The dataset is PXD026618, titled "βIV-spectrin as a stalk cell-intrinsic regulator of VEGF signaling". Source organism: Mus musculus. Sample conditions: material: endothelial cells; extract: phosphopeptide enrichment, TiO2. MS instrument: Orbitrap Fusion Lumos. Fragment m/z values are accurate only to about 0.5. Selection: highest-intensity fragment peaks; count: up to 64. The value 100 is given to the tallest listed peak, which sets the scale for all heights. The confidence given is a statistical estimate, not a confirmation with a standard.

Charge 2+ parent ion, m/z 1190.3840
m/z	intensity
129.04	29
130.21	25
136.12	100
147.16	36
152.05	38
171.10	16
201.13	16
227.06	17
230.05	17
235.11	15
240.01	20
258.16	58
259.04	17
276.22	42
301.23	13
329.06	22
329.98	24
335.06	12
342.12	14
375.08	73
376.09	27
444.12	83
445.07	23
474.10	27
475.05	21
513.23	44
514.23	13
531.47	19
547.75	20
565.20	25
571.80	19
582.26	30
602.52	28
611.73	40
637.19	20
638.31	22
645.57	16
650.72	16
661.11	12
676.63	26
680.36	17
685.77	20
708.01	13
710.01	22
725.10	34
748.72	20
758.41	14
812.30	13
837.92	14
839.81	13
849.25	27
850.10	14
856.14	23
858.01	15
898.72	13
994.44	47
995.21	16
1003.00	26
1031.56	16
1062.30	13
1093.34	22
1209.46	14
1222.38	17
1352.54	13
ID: RTADS(+79.97)S(+79.97)S(+79.97)S(+79.97)EDEEEYVVEK
Assignment confidence: low
Alternative assignments: RTADS(+79.97)S(+79.97)S(+79.97)SEDEEEY(+79.97)VVEK (very low); RTADS(+79.97)S(+79.97)SS(+79.97)EDEEEY(+79.97)VVEK (very low); RTADSS(+79.97)S(+79.97)S(+79.97)EDEEEY(+79.97)VVEK (very low)
These differ only in where the modification sits.
From protein: Chromobox protein homolog 5 (Cbx5, Q61686)
Protein positions: 7-24
Taxon: Mus musculus
Observed mass: 2378.753 Da
Annotation (first sequence):
129.04	a1 or y1-H2O
136.12	imm. Y
147.16	y1
230.05	a2
240.01	b2-H2O
258.16	b2
276.22	y2
301.23	a3
329.06	b3
375.08	y3
444.12	b4
445.07	b4 isotope
474.10	y4
513.23	b5-H3PO4
514.23	b5-H3PO4 isotope
637.19	y5
680.36	b6-H3PO4